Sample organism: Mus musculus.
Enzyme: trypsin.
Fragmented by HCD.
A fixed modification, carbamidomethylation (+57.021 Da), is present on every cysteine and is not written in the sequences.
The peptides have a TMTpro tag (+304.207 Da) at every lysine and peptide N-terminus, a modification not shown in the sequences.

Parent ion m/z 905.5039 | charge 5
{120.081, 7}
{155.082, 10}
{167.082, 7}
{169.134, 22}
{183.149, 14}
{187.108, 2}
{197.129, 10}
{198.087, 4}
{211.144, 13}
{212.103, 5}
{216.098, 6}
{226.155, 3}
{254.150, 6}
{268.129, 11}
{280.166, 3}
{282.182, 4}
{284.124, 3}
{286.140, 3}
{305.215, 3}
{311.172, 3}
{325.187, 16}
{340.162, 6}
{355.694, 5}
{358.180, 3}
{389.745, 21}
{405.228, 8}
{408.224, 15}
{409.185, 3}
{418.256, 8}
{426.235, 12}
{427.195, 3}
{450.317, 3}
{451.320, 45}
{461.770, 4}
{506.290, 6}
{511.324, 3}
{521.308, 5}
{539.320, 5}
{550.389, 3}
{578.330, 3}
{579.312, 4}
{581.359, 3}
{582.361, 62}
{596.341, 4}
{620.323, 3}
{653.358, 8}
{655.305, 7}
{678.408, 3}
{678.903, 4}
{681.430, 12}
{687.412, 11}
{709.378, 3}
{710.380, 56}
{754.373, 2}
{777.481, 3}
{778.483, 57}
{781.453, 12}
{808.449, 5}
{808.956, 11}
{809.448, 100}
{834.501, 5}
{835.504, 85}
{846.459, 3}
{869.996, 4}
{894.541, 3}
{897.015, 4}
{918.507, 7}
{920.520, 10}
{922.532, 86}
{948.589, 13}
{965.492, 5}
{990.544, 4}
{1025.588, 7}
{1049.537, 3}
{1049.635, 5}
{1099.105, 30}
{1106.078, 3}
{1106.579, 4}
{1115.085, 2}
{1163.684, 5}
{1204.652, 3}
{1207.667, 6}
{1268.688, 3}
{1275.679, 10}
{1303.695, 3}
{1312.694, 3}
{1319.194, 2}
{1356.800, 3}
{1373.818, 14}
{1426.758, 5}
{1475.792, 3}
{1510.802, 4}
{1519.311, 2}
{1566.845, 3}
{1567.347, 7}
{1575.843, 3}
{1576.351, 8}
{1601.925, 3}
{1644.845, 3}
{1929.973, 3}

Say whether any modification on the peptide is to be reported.
Yes, the peptide carries oxidation on M18.

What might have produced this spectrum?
{"NSFGVIPSTPLAIHTPLM(ox)PNQSIDVSLPLNTLGPVMK": "high, 99%"}

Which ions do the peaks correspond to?
b(5)	809.448
b(6)	922.532
y(5)	835.504
y(2)	582.361
y(4)	778.483
b(4)	710.380
y(1)	451.320
b(18)++	1099.105
internal PV-CO	169.134
y(4)++	389.745
internal PLN	325.187
y(10)	1373.818
internal IP-CO	183.149
y(6)	948.589
internal IP	211.144
internal PLNT	426.235
y(3)	681.430
a(5)	781.453
y(10)++	687.412
internal PST-H2O	268.129
internal PV	197.129
b(15)++	920.520
internal GP	155.082
y(5)++	418.256
b(3)	653.358
b(27)++ isotope	1576.351
b(27)-NH3++	1567.347
F immonium	120.081
internal PNQSID	655.305
b(17)++	1025.588
b(9)	1207.667
internal GPV	254.150
internal PNQ	340.162
b(2)	506.290
internal QS	216.098
internal PN	212.103
y(7)	1049.635
internal PLNTL	539.320
y(8)	1163.684
b(14)++	869.996
internal PLNTLG	596.341
b(26)-NH3++	1510.802
internal PLA	282.182
y(10)-NH3++	678.903
internal QS-H2O	198.087
internal PST	286.140
b(27)++	1575.843
b(13)	1601.925
internal PNQS	427.195
y(10)-NH3	1356.800
b(27)-H2O++	1566.845
b(22)-NH3++	1303.695
b(20)++	1204.652
b(25)++	1475.792
b(21)++	1268.688
y(10)-H2O++	678.408
tag ion	305.215
internal PLM(ox)	358.180
a(6)	894.541
internal VS	187.108
b(26)++	1519.311

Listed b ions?
b2, b3, b4, b5, b6, b9, b13, b14, b15, b17, b18, b20, b21, b25, b26 and b27.

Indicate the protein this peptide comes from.
AP-2 complex subunit beta (Ap2b1, Q9DBG3), residues 760 to 796.

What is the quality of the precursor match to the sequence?
Calculated m/z 905.5038 implies an error of +0.1 ppm.

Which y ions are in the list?
y1, y2, y3, y4, y5, y6, y7, y8 and y10.